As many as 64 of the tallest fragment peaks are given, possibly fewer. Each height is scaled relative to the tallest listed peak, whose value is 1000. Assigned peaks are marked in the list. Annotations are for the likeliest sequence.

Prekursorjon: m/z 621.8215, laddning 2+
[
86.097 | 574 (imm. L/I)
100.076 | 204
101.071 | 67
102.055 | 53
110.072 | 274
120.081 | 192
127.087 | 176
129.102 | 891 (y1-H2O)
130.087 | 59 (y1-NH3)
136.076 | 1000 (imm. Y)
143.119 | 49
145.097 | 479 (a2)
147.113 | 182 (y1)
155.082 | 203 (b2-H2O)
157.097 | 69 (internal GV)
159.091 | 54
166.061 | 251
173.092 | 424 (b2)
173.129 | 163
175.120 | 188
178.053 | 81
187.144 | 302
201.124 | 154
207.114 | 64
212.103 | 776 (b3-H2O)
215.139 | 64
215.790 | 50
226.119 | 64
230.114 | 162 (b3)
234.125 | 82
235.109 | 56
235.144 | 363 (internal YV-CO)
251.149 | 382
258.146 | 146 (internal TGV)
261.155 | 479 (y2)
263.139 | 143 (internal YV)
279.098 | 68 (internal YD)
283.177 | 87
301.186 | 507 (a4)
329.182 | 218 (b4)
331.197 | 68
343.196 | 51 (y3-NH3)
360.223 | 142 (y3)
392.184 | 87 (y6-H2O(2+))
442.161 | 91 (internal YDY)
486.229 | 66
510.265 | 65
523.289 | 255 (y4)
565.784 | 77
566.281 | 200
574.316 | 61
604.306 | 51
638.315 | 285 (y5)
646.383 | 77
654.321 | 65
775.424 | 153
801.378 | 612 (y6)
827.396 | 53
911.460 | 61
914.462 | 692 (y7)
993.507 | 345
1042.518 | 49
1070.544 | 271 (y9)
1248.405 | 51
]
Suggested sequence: ATGVLYDYVNK
Probability correct: 0.99
Could also be: n/a
Mods: none
Chemical formula: C57H87N13O18
Mass error: -0.6 ppm
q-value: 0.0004
Protein: Apolipoprotein B-100 (APOB, P04114)
Species: Homo sapiens

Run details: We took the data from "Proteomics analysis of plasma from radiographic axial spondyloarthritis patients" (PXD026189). The origin of the sample is Homo sapiens. Experimental condition: material: depleted plasma; time: baseline; treatment: none (pre-treatment); clinical group: axial spondyloarthritis, non-responder. The proteins were cleaved with trypsin. Mass spectrometer: Q Exactive HF.